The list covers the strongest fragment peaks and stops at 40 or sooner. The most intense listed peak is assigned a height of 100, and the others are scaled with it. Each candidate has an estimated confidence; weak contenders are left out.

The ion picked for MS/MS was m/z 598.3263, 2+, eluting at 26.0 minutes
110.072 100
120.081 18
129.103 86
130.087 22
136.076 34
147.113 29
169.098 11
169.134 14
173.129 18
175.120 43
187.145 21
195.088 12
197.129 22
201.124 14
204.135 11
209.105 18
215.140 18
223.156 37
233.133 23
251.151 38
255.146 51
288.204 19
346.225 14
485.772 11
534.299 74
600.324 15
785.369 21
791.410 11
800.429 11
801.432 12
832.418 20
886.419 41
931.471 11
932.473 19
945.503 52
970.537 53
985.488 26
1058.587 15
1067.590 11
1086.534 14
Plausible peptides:
- HLLALEGAESR: 90%
Mods: none; Precursor error: +2.0 ppm; Intensity explained: 29%; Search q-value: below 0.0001; Observed mass: 1194.638 Da; Order taken from the database: A4-S10
Ions assigned: 175.12: y1, 832.42: y8, 945.50: y9, 1058.59: y10, 251.15: b2, 346.23: b3-H2O, 223.16: a2, 110.07: immonium H

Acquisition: The digesting enzyme was trypsin. Spectra were acquired by HCD fragmentation.